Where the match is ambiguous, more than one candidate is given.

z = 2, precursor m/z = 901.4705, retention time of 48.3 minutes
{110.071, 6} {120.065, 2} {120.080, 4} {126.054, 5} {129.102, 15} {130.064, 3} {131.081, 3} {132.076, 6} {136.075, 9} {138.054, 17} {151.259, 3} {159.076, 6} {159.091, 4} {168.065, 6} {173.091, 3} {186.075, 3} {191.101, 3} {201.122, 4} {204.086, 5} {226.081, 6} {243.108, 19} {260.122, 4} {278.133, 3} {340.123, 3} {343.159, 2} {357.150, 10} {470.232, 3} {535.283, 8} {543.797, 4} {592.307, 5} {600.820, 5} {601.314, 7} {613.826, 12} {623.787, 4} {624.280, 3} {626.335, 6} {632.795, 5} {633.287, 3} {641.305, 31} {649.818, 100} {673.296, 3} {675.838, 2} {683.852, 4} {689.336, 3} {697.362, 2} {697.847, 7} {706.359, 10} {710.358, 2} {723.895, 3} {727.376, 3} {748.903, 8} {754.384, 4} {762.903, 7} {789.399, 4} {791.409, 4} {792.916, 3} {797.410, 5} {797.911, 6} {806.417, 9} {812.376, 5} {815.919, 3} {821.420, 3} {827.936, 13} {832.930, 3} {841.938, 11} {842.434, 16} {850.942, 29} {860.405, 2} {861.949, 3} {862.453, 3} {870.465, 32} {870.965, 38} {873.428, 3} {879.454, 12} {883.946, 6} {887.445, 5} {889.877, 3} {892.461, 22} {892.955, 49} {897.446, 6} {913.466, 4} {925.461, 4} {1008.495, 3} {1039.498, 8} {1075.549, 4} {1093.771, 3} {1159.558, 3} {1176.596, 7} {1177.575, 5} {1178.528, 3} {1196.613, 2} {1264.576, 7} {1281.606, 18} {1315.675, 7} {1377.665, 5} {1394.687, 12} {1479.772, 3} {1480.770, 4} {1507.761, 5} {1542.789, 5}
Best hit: NQNIRTWRNDLISAT (prob. 99%)
Modified residues: none; Elemental formula: C76H124N26O25; Intensity explained: 55%; Cleavages seen: 13 of 14; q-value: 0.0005; Protein's organism: Homo sapiens; Observed mass: 1800.926 Da
Interpreted peaks:
b10++: 649.818
precursor-NH3++: 892.955
b10-NH3++: 641.305
precursor-H2O++: 892.461
b2: 243.108
b10-NH3: 1281.606
b14++ isotope: 842.434
b11-NH3: 1394.687
b14++: 841.938
b11++: 706.359
b3: 357.150
b13++: 806.417
b8++: 535.283
y10: 1176.596
b12++: 762.903
y11-NH3: 1315.675
y6-H2O: 601.314
b11-NH3++: 697.847
b2-NH3: 226.081
b5: 626.335
b13-NH3++: 797.911
SA internal: 159.076
y13-NH3: 1542.789
b9++: 592.307
b12-NH3: 1507.761
b13-H2O++: 797.410
IS internal: 201.122
y3-H2O: 260.122
b7: 913.466
y9: 1075.549
W immonium: 159.091
b12-NH3++: 754.384
b3-NH3: 340.123
b6: 727.376
b14-H2O++: 832.930
y2-H2O: 173.091
b4: 470.232
y10-NH3: 1159.558
y2: 191.101
SA-CO internal: 131.081
y3: 278.133
y1: 120.065
b11-H2O++: 697.362
NDL internal: 343.159
b6-NH3: 710.358

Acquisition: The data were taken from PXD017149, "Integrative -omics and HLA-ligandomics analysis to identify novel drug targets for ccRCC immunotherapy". Source organism: Homo sapiens. The sample: material: tumor tissue; clinical group: clear cell renal cell carcinoma; extract: HLA class II peptides (Tü39 and L243 immunoprecipitation). The workflow contained no protease digestion step. Note that the data were acquired on LTQ Orbitrap with HCD fragmentation.